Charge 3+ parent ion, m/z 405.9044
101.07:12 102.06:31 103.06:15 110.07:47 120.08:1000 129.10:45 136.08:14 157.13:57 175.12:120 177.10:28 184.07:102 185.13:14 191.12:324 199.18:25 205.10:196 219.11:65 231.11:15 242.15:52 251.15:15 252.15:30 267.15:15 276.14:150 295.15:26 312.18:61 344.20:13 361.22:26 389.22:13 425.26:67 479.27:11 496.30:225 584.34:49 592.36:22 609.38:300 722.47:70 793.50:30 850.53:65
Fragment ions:
* 110.07 = immonium H
* 120.08 = immonium F
* 157.13 = internal AI-CO
* 175.12 = y1
* 177.10 = internal FG-CO
* 185.13 = internal AI
* 191.12 = a2
* 205.10 = internal FG
* 219.11 = b2
* 242.15 = internal GAI
* 251.15 = internal LH
* 276.14 = internal FGA
* 295.15 = y2-NH3
* 312.18 = y2
* 389.22 = internal FGAI
* 425.26 = y3
* 479.27 = y4-NH3
* 496.30 = y4
* 592.36 = y5-NH3
* 609.38 = y5
* 722.47 = y6
* 793.50 = y7
* 850.53 = y8
Putative IDs:
  AFFGAILALHR (confidence 0.99)
Modified residues: none | Elemental formula: C59H90N16O12 | Monoisotopic mass: 1214.6924 Da | Backbone bonds with an ion: 9 of 10 | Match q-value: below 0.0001 | Protein: Serine/threonine-protein kinase TOR (NCU05608, Q7S6V7) | Residues: 1408-1418 | Measured neutral mass: 1214.691 Da | Residues the ladder does not order: A1-F2

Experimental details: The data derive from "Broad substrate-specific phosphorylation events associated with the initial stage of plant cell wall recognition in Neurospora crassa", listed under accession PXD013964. The biological source of the sample is Neurospora crassa. Enzymatic digestion was performed using trypsin. Which instrument? Q Exactive.